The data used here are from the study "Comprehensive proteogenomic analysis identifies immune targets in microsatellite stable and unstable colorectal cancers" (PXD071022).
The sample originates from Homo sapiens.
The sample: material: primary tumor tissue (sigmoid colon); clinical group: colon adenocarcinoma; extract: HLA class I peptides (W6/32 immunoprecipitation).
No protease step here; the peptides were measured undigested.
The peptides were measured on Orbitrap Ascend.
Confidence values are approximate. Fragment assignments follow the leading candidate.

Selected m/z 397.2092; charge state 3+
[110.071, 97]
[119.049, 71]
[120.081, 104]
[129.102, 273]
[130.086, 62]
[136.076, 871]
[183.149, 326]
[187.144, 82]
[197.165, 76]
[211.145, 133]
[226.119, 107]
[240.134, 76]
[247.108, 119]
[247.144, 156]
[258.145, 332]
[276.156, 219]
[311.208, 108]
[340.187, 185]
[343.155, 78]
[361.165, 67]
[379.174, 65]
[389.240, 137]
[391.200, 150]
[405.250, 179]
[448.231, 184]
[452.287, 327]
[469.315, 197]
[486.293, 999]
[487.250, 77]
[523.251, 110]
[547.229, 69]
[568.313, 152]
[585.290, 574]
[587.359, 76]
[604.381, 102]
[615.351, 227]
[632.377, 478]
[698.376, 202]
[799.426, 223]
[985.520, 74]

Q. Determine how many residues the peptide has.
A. It contains 9 residues.

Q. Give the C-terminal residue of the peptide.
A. W (tryptophan).

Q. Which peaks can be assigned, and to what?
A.
448.23 → y(3)
585.29 → y(4)
698.38 → y(5)
799.43 → y(6)
391.20 → b(3)
985.52 → b(8)
110.07 → immonium H
136.08 → immonium Y

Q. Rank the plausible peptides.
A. QYVTLHSRW
Confidence: firm, 99%
Further peaks fit a co-eluting peptide: KLLNYAPLEK (3+, m/z 396.90): y(2) 276.16, y(3) 389.24, b(4) 469.32, y(4) 486.29, b(5) 632.38